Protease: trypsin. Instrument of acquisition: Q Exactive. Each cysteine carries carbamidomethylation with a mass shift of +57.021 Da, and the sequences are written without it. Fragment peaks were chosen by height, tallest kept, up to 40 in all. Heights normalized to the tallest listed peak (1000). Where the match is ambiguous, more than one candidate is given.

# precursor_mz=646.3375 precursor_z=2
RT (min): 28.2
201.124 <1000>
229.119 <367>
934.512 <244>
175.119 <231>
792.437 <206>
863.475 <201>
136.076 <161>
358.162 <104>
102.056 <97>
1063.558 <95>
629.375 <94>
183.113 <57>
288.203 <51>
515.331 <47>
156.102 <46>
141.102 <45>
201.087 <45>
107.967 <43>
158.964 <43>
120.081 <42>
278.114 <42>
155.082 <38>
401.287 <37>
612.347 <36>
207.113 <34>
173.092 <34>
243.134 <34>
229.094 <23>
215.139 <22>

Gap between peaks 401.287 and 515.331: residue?
The step is 114.044; asparagine (N) has residue mass 114.043 and matches it.

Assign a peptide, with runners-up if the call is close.
DLEAAYNNLLR (very high, 99%)

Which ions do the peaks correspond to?
E immonium at 102.056; Y immonium at 136.076; int EA-CO at 173.092; y1 at 175.119; int EA at 201.087; a2 at 201.124; int LE-CO at 215.139; int NN at 229.094; b2 at 229.119; int LE at 243.134; int YN at 278.114; y2 at 288.203; b3 at 358.162; y3 at 401.287; y4 at 515.331; y5-NH3 at 612.347; y5 at 629.375; y6 at 792.437; y7 at 863.475; y8 at 934.512; y9 at 1063.558

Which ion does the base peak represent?
Ion: a2. m/z: 201.124. Corresponds to the first 2 residues (DL), charge 1+, minus CO.